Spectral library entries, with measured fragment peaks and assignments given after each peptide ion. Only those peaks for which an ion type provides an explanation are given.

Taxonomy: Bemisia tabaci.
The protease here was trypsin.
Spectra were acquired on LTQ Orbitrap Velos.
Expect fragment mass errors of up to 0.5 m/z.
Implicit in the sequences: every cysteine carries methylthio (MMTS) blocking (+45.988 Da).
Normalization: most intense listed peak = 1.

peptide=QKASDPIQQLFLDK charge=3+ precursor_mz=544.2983
892.4 0.29 = y7 isotope | 891.4 1.00 = y7 | 764.4 0.14 = y6 isotope | 763.4 0.47 = y6 |
743.1 0.22 = b13^2+ or y13-H2O^2+ | 741.4 0.10 = b7 isotope | 740.3 0.32 = b7 | 724.3 0.05 = b7-NH3 isotope |
723.3 0.24 = b7-NH3 | 685.5 0.18 = b12^2+ | 636.4 0.05 = y5 isotope | 635.3 0.25 = y5 |
629.0 0.20 = b11^2+ | 628.2 0.07 = b6 isotope | 627.2 0.27 = b6 | 610.2 0.09 = b6-NH3 |
555.4 0.15 = b10^2+ | 530.2 0.11 = b5 | 523.3 0.07 = y4 isotope | 522.1 0.34 = y4 |
498.9 0.28 = b9^2+ | 446.4 0.73 = y7^2+ | 434.9 0.48 = b8^2+ | 371.1 0.55 = b7^2+ |
314.4 0.12 = b6^2+
Match probability: 99%